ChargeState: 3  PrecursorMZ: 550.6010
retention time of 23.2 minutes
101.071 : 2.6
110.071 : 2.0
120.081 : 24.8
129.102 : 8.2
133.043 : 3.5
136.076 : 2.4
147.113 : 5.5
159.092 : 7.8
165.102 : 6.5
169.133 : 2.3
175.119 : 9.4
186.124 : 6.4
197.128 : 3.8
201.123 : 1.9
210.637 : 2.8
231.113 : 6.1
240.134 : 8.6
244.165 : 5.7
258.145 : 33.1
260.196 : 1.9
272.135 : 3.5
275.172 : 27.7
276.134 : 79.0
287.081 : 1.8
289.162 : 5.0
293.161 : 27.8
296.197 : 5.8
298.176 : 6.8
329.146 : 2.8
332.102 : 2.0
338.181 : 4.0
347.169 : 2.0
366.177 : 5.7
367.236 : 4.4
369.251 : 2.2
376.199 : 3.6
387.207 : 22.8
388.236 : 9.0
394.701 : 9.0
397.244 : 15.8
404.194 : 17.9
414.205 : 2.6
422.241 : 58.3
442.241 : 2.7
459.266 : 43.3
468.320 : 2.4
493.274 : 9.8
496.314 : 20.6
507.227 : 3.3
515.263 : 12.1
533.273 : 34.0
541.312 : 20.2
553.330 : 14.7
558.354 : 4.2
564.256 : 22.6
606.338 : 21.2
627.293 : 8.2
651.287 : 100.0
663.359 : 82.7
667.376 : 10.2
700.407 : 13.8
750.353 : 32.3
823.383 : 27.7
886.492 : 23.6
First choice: TPVVVGNC[Carbamidomethyl]C[Carbamidomethyl]GFAVNR - 99%
Elemental formula: C69H112N22O21S2 | Monoisotopic mass: 1648.7814 Da | Precursor error: -0.1 ppm | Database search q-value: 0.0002 | Protein match: 3-hydroxyacyl-CoA dehydrogenase (PPAR00522_LOCUS4198, A0A7S0UTE4) | Residues: 485-499 | Precursor neutral mass: 1648.781 Da | Order not shown by the fragments: T1-V3
Identified fragments:
101.071 : 2.6 (n/a)
110.071 : 2.0 (n/a)
120.081 : 24.8 (immonium F)
129.102 : 8.2 (n/a)
133.043 : 3.5 (immonium C(cam))
136.076 : 2.4 (n/a)
147.113 : 5.5 (n/a)
159.092 : 7.8 (n/a)
165.102 : 6.5 (n/a)
169.133 : 2.3 (n/a)
175.119 : 9.4 (y1)
186.124 : 6.4 (n/a)
197.128 : 3.8 (n/a)
201.123 : 1.9 (n/a)
210.637 : 2.8 (n/a)
231.113 : 6.1 (n/a)
240.134 : 8.6 (n/a)
244.165 : 5.7 (n/a)
258.145 : 33.1 (n/a)
260.196 : 1.9 (n/a)
272.135 : 3.5 (y2-NH3)
275.172 : 27.7 (n/a)
276.134 : 79.0 (int. GFA)
287.081 : 1.8 (n/a)
289.162 : 5.0 (y2)
293.161 : 27.8 (n/a)
296.197 : 5.8 (int. PVV)
298.176 : 6.8 (b3)
329.146 : 2.8 (n/a)
332.102 : 2.0 (int. GNC[Carbamidomethyl])
338.181 : 4.0 (n/a)
347.169 : 2.0 (n/a)
366.177 : 5.7 (n/a)
367.236 : 4.4 (n/a)
369.251 : 2.2 (a4)
376.199 : 3.6 (n/a)
387.207 : 22.8 (n/a)
388.236 : 9.0 (y3)
394.701 : 9.0 (n/a)
397.244 : 15.8 (b4)
404.194 : 17.9 (n/a)
414.205 : 2.6 (n/a)
422.241 : 58.3 (n/a)
442.241 : 2.7 (y4-NH3)
459.266 : 43.3 (y4)
468.320 : 2.4 (a5)
493.274 : 9.8 (n/a)
496.314 : 20.6 (b5)
507.227 : 3.3 (n/a)
515.263 : 12.1 (n/a)
533.273 : 34.0 (n/a)
541.312 : 20.2 (n/a)
553.330 : 14.7 (b6)
558.354 : 4.2 (n/a)
564.256 : 22.6 (n/a)
606.338 : 21.2 (y5)
627.293 : 8.2 (n/a)
651.287 : 100.0 (n/a)
663.359 : 82.7 (y6)
667.376 : 10.2 (b7)
700.407 : 13.8 (n/a)
750.353 : 32.3 (n/a)
823.383 : 27.7 (y7)
886.492 : 23.6 (n/a)

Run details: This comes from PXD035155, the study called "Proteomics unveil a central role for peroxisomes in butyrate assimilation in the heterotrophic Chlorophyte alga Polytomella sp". Sampled organism(s): Polytomella sp. SAG 198.80. The sample: strain: SAG 198.80; material: cells; medium: HBP medium with butyrate (1 gC/L); time: exponential growth phase. Proteolysis was carried out with trypsin. MS/MS acquired on Q Exactive HF.